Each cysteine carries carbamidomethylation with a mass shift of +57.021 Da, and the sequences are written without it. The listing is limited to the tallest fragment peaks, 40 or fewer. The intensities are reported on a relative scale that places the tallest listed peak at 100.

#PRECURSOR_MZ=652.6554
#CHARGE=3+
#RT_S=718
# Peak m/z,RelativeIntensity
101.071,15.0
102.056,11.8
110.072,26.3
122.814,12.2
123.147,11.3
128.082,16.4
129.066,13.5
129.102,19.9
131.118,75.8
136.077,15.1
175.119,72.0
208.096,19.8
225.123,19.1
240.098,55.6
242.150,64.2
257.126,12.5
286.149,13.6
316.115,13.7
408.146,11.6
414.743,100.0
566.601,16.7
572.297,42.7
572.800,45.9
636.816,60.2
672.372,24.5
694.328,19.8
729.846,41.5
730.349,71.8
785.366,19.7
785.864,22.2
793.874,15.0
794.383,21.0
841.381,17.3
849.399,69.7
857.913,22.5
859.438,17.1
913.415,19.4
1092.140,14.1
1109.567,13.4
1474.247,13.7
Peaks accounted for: 175.12 [y1], 672.37 [y6], 414.74 [y7^2], 572.30 [y10^2], 636.82 [y11^2], 694.33 [y12^2], 729.85 [y13^2], 793.87 [y14^2], 857.91 [y15^2], 242.15 [b2], 286.15 [y2-NH3], 785.37 [y14-NH3^2], 849.40 [y15-NH3^2], 913.42 [y16-NH3^2], 225.12 [b2-NH3], 257.13 [internal-QQ], 316.12 [internal-ADE], 101.07 [immonium Q], 102.06 [immonium E], 572.80 [y10^2 isotope], 730.35 [y13^2 isotope], 785.86 [y14-NH3^2 isotope], 794.38 [y14^2 isotope]
Best candidate: LQQQADEAEDRAQGLQR
Estimated probability: 0.99
Other candidates: none
PTMs: none | Elemental formula: C78H130N28O31 | Calculated monoisotopic mass: 1954.9457 Da | Error: -0.7 ppm | Protein match: Tropomyosin alpha-4 chain (TPM4, P67936) | Residues: 17-33 | Observed mass: 1954.944 Da

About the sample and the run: The sample originates from Homo sapiens. The method of fragmentation was HCD.